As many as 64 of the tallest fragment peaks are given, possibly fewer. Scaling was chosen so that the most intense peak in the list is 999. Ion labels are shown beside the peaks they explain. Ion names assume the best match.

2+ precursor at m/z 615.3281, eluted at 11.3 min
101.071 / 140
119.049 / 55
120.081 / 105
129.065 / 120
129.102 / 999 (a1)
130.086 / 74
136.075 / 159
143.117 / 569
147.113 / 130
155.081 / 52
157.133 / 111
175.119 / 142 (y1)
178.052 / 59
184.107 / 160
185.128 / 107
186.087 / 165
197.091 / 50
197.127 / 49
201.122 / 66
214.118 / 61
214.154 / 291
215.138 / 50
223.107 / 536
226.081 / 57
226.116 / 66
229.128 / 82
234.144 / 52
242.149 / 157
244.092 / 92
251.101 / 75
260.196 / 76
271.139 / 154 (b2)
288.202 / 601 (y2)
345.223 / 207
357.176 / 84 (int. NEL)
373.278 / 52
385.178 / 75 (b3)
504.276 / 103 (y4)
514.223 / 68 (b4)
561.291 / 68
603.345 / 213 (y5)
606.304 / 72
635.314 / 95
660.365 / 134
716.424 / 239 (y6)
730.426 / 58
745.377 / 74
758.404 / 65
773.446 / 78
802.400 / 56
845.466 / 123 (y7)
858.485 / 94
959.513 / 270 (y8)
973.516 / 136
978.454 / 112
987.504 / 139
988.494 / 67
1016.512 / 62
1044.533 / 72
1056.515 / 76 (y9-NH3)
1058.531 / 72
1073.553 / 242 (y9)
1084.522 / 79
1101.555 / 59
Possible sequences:
1) [Carbamidomethyl]-VNNELVTDIR [85%]
Chemical formula: C51H88N16O19
Monoisotopic mass: 1228.6412 Da
Error: +0.4 ppm
Matched intensity: 38%
Source protein: Talin-A (talA, P0CE95)
Protein positions: 1049-1058
Species: Dictyostelium discoideum
Neutral mass: 1228.642 Da

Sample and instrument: The study's record names Dictyostelium discoideum and Salmonella enterica subsp. enterica serovar Typhimurium str. 14028S. Experimental condition: fraction: gel slice 2. Digestion was done with trypsin. Instrument: Q Exactive (fragmentation by HCD).